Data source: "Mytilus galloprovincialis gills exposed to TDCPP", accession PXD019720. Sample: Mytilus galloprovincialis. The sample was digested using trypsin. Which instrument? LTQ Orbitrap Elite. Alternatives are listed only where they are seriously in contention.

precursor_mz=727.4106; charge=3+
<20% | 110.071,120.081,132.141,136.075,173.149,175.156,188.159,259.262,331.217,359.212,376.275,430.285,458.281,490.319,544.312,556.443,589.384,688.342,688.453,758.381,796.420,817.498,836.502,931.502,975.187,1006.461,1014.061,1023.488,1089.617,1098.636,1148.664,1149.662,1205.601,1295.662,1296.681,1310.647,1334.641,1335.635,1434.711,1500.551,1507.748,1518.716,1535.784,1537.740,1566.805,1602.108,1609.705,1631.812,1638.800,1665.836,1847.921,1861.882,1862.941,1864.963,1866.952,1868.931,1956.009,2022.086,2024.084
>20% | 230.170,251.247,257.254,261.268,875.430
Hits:
* [TMT6plex]-EVSTNDMK[TMT6plex]EVVNK[TMT6plex], 0.99
Formula: C85[13C]12H165N20[15N]3O30S
Calculated monoisotopic mass: 2179.2127 Da
Share of listed intensity explained: 27%
Protein: Small ribosomal subunit protein eS1 (MGAL_10B057105, A0A8B6CX88)
Location: 158-170
Neutral mass: 2179.210 Da
Fragment assignments:
ion	m/z
cleaved tag	230.170
b(6)	875.430
b(1)	359.212
y(5)	817.498
y(2)	490.319
y(3)	589.384
y(1)	376.275
y(4)	688.453
b(2)	458.281
a(1)	331.217
a(2)	430.285
b(7)	1006.461
b(10)^2	796.420